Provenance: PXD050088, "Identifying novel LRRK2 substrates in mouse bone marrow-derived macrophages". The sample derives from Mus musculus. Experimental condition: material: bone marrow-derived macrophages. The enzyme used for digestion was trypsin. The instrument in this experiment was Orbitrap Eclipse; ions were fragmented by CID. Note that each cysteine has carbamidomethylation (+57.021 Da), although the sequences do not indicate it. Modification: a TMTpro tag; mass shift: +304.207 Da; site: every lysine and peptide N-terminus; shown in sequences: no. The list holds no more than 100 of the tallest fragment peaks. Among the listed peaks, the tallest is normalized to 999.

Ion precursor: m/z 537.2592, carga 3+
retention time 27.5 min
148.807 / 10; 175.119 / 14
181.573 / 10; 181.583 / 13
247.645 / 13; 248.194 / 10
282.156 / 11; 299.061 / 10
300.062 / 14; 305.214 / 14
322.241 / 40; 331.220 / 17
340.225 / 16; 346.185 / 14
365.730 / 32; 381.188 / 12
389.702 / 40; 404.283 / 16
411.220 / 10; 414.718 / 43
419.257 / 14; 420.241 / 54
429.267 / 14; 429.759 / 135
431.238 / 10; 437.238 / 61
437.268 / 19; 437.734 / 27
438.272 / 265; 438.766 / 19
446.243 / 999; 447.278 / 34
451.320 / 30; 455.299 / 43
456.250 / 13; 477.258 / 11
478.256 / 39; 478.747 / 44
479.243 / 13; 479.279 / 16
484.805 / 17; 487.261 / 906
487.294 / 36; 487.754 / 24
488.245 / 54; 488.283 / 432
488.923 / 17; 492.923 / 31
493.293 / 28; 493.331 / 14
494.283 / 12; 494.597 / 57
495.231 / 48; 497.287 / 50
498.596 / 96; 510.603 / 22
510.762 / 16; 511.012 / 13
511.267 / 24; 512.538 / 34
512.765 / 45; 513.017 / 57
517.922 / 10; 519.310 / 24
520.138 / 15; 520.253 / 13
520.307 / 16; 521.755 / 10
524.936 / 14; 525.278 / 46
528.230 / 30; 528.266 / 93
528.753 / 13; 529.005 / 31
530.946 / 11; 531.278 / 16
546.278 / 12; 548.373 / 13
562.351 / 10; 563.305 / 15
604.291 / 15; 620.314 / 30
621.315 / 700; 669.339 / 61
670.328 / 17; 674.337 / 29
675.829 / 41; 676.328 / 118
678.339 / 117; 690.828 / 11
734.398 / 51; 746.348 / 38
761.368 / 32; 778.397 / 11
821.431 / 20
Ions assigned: y1 (175.119) | y2 (331.220) | y3 (494.283) | y3^2 (247.645) | y7^2 (495.231) | b1 (419.257) | b3 (621.315) | b4 (734.398) | b5 (821.431) | y3-NH3 (477.258) | y4-H3PO4 (563.305) | y4-H3PO4^2 (282.156) | y5-H3PO4^2 (346.185) | y6-H3PO4 (778.397) | y6-H3PO4^2 (389.702) | y7-H3PO4^2 (446.243) | b2-H2O (488.283) | b3-NH3 (604.291) | b9-H3PO4^2 (669.339) | whole tag (305.214)
Ranked matches: {"NSDISQS(+79.97)YRR": "99%"}
Monoisotopic mass: 1608.7582 Da; Bond coverage: 7 of 9; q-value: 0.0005; Precursor neutral mass: 1608.756 Da; Residues whose order the peaks leave open: S2-D3, Q6-S7